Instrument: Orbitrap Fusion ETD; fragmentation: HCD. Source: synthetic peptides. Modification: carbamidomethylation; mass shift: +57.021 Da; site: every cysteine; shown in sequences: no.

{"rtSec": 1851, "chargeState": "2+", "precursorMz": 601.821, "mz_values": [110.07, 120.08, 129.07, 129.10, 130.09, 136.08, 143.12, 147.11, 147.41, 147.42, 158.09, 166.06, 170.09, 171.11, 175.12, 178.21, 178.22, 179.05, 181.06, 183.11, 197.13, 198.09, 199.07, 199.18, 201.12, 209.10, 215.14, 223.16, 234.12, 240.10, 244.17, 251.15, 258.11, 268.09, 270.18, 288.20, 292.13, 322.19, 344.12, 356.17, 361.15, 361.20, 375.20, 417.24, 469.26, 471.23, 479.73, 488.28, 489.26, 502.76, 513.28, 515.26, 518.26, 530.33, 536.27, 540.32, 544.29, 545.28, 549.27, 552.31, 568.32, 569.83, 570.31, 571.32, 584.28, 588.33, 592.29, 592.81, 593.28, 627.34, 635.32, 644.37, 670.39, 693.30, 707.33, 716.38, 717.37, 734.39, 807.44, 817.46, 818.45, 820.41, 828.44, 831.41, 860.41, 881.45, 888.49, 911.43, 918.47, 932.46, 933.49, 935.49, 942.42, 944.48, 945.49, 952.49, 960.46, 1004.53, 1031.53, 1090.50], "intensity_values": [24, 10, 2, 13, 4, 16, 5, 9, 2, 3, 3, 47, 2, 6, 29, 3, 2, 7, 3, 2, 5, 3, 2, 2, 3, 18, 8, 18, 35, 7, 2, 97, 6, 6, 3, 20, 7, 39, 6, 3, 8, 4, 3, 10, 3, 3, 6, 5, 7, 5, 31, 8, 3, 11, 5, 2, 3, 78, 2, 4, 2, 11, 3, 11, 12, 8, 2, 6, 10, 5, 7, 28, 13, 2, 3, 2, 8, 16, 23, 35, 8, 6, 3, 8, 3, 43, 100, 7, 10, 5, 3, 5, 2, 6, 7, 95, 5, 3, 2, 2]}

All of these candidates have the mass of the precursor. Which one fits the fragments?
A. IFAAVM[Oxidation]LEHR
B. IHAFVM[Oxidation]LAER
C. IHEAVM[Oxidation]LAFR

B; IHAFVM[Oxidation]LAER.

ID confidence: 0.99
Labelled peaks: 175.12 is y1, 375.20 is y3, 488.28 is y4, 635.32 is y5, 734.39 is y6, 881.45 is y7, 952.49 is y8, 545.28 is y9^2, 251.15 is b2, 322.19 is b3, 469.26 is b4, 568.32 is b5, 828.44 is b7, 158.09 is y1-NH3, 571.32 is y5-CH4SO, 670.39 is y6-CH4SO, 716.38 is y6-H2O, 817.46 is y7-CH4SO, 888.49 is y8-CH4SO, 513.28 is y9-CH4SO^2, 536.27 is y9-H2O^2, 223.16 is a2, 540.32 is a5, 569.83 is precursor-CH4SO^2, 209.10 is int. HA, 356.17 is int. HAF, 110.07 is H immonium, 120.08 is F immonium, 818.45 is y7-CH4SO+i